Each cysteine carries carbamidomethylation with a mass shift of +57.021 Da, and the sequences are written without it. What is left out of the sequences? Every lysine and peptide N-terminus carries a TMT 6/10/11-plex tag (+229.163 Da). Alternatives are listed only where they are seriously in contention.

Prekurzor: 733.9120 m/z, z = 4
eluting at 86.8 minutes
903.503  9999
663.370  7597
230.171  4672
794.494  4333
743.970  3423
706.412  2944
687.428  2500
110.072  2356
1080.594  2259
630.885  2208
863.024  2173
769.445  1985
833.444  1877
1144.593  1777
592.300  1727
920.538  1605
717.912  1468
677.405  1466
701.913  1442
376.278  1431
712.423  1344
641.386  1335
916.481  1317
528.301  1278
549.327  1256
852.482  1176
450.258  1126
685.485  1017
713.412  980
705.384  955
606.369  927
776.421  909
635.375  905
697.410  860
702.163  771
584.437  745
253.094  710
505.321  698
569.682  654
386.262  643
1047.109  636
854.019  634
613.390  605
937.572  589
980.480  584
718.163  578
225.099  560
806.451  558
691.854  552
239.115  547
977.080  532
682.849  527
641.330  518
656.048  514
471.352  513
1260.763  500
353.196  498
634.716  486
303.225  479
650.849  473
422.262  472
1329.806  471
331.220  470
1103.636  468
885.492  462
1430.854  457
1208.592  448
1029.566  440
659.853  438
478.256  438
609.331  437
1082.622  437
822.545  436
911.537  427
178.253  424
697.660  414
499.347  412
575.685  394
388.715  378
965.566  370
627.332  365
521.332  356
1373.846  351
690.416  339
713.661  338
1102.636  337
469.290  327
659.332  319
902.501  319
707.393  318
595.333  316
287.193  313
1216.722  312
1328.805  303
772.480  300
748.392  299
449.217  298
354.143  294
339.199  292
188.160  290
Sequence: TM(ox)NLAGM(ox)IDHTLLKPEATEK (confident)
Mods: oxidation on M2 and oxidation on M7
Theoretical neutral mass: 2931.6018 Da
Bond coverage: 19 of 19
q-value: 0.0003
Organism: Desulfitobacterium hafniense
Measured neutral mass: 2931.619 Da
Marked peaks: 110.072 imm(H) | 225.099 DH-CO internal | 230.171 whole tag | 239.115 HT internal | 253.094 DH internal | 303.225 a1 | 331.220 b1 | 354.143 DHT internal | 376.278 y1 | 450.258 a2 | 471.352 LK internal | 478.256 b2 | 505.321 y2 | 528.301 b3-CH4SO | 575.685 y11(3+) | 584.437 LLK internal | 592.300 b3 | 606.369 y3 | 630.885 y7(2+) | 641.386 b4-CH4SO | 677.405 y4 | 685.485 TLLK internal | 687.428 y8(2+) | 705.384 b4 | 712.423 b5-CH4SO | 717.912 prec-CH4SO(4+) | 718.163 prec-CH4SO(4+) isotope | 743.970 y9(2+) | 769.445 b6-CH4SO | 776.421 b5 | 794.494 y10(2+) | 806.451 y5 | 833.444 b6 | 854.019 y11-H2O(2+) | 863.024 y11(2+) | 885.492 y6-H2O | 903.503 y6 | 911.537 y12-H2O(2+) | 916.481 b7-CH4SO | 920.538 y12(2+) | 977.080 y13(2+) | 980.480 b7 | 1029.566 b8-CH4SO | 1144.593 b9-CH4SO | 1208.592 b9 | 1260.763 y7 | 1373.846 y8

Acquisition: In terms of species, the sample is from Desulfitobacterium hafniense DCB-2. Conditions of this sample: strain: DCB-2; material: cells; extract: OFF-Gel peptide fraction; fraction: 05. The protease used was trypsin. MS/MS on Orbitrap Fusion Lumos, fragmentation by HCD.